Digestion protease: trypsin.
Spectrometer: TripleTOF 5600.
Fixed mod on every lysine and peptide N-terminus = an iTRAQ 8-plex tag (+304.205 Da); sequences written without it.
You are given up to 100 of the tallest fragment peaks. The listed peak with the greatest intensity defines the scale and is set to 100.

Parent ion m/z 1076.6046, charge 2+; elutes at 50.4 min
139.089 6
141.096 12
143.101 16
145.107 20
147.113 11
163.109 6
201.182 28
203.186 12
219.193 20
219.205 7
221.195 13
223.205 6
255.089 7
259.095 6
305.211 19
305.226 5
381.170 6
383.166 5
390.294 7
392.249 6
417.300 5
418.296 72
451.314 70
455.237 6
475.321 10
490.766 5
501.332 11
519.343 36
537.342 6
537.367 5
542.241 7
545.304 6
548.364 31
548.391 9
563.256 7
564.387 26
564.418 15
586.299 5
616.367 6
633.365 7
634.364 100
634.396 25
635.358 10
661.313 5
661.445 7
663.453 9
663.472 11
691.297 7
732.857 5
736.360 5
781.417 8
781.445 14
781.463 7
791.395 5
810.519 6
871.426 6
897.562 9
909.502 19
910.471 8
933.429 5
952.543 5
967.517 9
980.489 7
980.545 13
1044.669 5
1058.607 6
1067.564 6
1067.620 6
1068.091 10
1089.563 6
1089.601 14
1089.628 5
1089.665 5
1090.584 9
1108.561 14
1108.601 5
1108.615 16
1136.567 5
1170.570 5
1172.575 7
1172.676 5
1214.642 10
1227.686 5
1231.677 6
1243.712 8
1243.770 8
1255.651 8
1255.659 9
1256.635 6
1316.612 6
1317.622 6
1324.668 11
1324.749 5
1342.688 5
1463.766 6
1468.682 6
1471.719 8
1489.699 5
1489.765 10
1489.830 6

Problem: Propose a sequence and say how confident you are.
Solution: LTN[Deamidated]FQAQFSFVIK (confidence 99%)

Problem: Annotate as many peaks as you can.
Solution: cleaved tag = 305.211, b1 = 418.296, y1 = 451.314, b2-H2O = 501.332, b2 = 519.343, b3-H2O = 616.367, b3 = 634.364, y3 = 663.472, b4 = 781.445, y5 = 897.562, b5 = 909.502, a6 = 952.543, b6 = 980.545, precursor-H2O^2 = 1067.620, precursor-NH3^2 = 1068.091, b7-H2O = 1090.584, b7 = 1108.601, y7 = 1172.676, y8 = 1243.712, b8 = 1255.659, b9-H2O = 1324.668, b9 = 1342.688, b10 = 1489.765

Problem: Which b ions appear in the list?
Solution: b1, b2, b3, b4, b5, b6, b7, b8, b9 and b10.